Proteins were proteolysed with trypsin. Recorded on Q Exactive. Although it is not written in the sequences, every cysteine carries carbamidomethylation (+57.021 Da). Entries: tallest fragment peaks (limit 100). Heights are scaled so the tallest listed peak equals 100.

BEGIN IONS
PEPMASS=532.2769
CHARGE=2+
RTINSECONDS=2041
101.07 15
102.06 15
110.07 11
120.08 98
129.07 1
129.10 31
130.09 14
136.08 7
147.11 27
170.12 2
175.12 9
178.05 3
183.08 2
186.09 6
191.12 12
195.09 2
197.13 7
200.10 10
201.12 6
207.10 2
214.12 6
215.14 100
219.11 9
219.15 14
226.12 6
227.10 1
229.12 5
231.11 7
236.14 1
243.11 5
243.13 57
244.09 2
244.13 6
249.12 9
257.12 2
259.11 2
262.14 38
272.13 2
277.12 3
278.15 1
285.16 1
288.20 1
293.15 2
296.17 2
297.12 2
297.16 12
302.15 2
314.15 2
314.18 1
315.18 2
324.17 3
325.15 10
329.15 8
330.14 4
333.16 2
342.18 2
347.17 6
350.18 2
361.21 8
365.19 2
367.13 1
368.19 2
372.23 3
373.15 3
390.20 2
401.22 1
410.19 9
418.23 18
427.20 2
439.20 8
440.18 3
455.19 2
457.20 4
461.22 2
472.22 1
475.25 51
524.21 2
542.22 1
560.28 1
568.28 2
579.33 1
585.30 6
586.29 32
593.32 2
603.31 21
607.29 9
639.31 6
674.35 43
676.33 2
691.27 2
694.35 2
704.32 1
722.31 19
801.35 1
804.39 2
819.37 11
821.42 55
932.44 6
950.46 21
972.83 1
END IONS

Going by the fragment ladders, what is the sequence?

Converting the precursor at m/z 532.2769 (2+) to neutral mass gives 1062.539 Da.

y series from the C-terminal end, starting value H2O + H+ (19.018):
y1 147.11: +128.09 = K
y2 262.14: +115.03 = D
y3 361.21: +99.07 = V
y4 418.23: +57.02 = G
y5 475.25: +57.02 = G
y6 603.31: +128.06 = Q
y7 674.35: +71.04 = A
y8 821.42: +147.07 = F
y9 950.46: +129.04 = E
MH+ - last y ion: 113.09 = L/I

b series, reading in from the N-terminus, initial value a proton (1.007):
b2 243.13: +242.12 = tentatively E + L/I, or K + N, order unknown
b3 390.20: +147.07 = F

IEFAQGGVDK is the matched peptide, and its calculated mass is 1062.535 Da. Caveat: nothing in these steps tells L from I.

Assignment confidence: confident, 99%
Peak annotations: 101.07: immonium Q | 102.06: immonium E | 120.08: immonium F | 129.10: y1-H2O+ | 130.09: y1-NH3+ | 147.11: y1+ | 186.09: internal QG | 191.12: internal FA-CO | 200.10: internal AQ | 214.12: internal GGV | 215.14: a2+ | 219.11: internal FA | 243.11: internal QGG | 243.13: b2+ | 249.12: internal EF-CO | 257.12: internal AQG | 259.11: internal EF-H2O | 262.14: y2+ | 277.12: internal EF | 293.15: y6-H2O++ | 314.15: internal AQGG | 329.15: internal GGVD | 342.18: internal QGGV | 347.17: internal FAQ | 361.21: y3+ | 390.20: b3+ | 418.23: y4+ | 475.25: y5+ | 585.30: y6-H2O+ | 586.29: y6-NH3+ | 603.31: y6+ | 674.35: y7+ | 804.39: y8-NH3+ | 821.42: y8+ | 932.44: y9-H2O+ | 950.46: y9+